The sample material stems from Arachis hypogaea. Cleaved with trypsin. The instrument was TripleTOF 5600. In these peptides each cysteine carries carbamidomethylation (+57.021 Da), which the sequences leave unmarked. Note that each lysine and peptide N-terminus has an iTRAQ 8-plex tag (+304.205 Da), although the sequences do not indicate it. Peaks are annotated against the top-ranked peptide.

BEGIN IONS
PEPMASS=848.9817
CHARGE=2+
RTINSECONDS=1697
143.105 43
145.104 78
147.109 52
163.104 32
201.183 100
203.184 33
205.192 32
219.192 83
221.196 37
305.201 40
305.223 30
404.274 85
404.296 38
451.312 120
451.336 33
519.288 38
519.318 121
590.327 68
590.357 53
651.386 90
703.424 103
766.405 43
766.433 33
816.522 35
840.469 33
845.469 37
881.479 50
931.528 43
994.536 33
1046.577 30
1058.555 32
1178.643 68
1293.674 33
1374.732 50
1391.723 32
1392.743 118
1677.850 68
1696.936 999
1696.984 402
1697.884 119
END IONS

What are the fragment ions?
404.274 b1
451.312 y1
519.318 b2
651.386 y3
703.424 b4
766.433 y4
816.522 b5
840.469 precursor-NH3++
931.528 b6
994.536 y6
1046.577 b7
1178.643 y8
1293.674 y9
1696.936 precursor

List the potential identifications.
* VDAILDDAEK (confidence 0.99)

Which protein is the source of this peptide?
Heat shock 70 kDa protein 17 (Ahy_A04g021571, A0A445DKT8), residues 778 to 787; the same sequence is also encoded elsewhere (other genes: 1).

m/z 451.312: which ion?
The identity of the m/z 451.312 peak is y1: the last residue (K), charge 1+.

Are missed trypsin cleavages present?
Zero.